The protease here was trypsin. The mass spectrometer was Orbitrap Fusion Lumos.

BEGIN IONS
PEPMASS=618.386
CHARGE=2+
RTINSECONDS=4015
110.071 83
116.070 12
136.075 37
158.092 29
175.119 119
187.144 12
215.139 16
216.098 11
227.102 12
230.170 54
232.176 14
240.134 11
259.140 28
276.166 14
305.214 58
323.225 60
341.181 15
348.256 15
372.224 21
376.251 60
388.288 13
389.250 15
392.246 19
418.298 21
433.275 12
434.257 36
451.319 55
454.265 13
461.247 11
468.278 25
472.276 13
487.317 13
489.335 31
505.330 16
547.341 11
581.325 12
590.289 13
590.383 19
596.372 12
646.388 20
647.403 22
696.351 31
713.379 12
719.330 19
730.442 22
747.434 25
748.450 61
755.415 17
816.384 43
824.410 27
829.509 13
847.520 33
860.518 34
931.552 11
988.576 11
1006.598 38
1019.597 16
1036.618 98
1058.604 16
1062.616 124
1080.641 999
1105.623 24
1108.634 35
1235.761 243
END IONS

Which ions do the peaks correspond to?
175.119 [y1 +R], 276.166 [y2 +T], 389.250 [y3 +L], 646.388 [y6 +GTV], 747.434 [y7 +T], 860.518 [y8 +I], 376.251 [b1 +(+304.21)-A], 489.335 [b2 +I], 590.383 [b3 +T], 647.403 [b4 +G], 748.450 [b5 +T], 847.520 [b6 +V], 158.092 [y1-NH3], 259.140 [y2-NH3], 372.224 [y3-NH3], 730.442 [b5-H2O], 829.509 [b6-H2O], 348.256 [a1], 1235.761 [precursor], 305.214 [intact tag]

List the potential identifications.
(+304.21)-AITGTVLTR
Estimated confidence: very high

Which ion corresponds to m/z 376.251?
m/z 376.251: b1, the first residue (A), charge 1+.

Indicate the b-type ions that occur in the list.
b1, b2, b3, b4, b5 and b6.

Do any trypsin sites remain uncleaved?
Missed cleavages: none.